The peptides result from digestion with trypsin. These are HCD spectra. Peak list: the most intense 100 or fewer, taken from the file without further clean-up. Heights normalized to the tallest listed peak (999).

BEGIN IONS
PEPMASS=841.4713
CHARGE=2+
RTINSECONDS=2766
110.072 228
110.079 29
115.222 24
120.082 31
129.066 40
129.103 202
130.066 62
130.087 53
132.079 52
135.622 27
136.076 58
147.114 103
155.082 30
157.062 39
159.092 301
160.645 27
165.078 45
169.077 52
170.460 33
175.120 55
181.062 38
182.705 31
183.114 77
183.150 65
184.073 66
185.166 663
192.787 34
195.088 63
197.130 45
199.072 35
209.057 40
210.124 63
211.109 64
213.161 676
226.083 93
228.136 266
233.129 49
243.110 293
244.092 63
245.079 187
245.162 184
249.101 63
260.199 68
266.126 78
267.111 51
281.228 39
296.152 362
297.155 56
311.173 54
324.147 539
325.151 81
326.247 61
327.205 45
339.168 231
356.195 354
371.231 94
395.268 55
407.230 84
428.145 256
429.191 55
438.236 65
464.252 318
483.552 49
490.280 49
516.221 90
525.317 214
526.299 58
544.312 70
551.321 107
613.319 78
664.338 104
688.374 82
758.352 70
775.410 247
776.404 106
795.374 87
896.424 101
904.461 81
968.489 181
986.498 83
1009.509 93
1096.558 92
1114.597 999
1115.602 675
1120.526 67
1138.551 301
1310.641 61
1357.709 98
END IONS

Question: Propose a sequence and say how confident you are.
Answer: LVLNQPLQ[Deamidated]SYHQLK (99%)

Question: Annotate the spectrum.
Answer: y1 (147.114); y2 (260.199); y4 (525.317); y6 (775.410); y7 (904.461); y9 (1114.597); b2 (213.161); b3 (326.247); y1-H2O (129.103); y1-NH3 (130.087); y3-NH3 (371.231); y10-NH3(2+) (613.319); b5-NH3 (551.321); a2 (185.166); internal VLN (327.205); internal LNQ (356.195); internal YHQ (429.191); internal SYHQ (516.221); immonium H (110.072); immonium Y (136.076); y9+i (1115.602)

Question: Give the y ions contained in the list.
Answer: y1, y2, y4, y6, y7 and y9.

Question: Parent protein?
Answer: Protein-glutamine gamma-glutamyltransferase 4 (TGM4, P49221), residues 46 to 59.

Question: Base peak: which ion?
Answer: Identity of m/z 1114.597: y9 - the last 9 residues (PLQSYHQLK), charge 1+.